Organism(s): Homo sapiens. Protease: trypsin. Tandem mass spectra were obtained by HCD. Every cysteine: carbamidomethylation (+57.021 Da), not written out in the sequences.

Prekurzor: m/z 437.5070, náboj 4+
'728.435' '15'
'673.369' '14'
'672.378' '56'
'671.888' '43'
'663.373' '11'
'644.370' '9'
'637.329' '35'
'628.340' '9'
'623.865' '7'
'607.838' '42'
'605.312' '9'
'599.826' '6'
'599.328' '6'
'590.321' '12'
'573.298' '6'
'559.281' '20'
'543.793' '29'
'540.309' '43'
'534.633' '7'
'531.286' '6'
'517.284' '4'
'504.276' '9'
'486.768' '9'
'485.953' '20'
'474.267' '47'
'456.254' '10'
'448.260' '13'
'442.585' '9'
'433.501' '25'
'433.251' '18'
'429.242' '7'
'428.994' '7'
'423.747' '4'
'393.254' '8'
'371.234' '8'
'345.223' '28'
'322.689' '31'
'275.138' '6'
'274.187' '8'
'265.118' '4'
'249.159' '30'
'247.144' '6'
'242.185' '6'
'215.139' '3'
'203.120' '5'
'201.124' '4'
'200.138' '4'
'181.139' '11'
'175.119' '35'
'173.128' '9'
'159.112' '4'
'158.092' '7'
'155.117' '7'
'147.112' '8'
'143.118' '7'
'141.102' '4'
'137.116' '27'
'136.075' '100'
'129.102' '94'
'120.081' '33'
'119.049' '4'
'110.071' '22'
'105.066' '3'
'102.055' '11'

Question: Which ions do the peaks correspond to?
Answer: immonium Y 136.075 | y12+++ 540.309 | y10++ 671.888 | y9++ 607.838 | y1+ 175.119 | y8++ 543.793 | precursor-NH3++++ M+1 433.501 | y11+++ 485.953 | precursor-NH3++++ 433.251 | y11++ 728.435 | y10+++ 448.260 | y10-NH3++ 663.373 | y7++ 486.768 | y1-NH3+ 158.092 | y9-NH3++ M+1 599.826 | y9-NH3++ 599.328 | b2-NH3+ 275.138

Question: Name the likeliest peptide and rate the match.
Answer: KYLKKNNLRDWLR - confident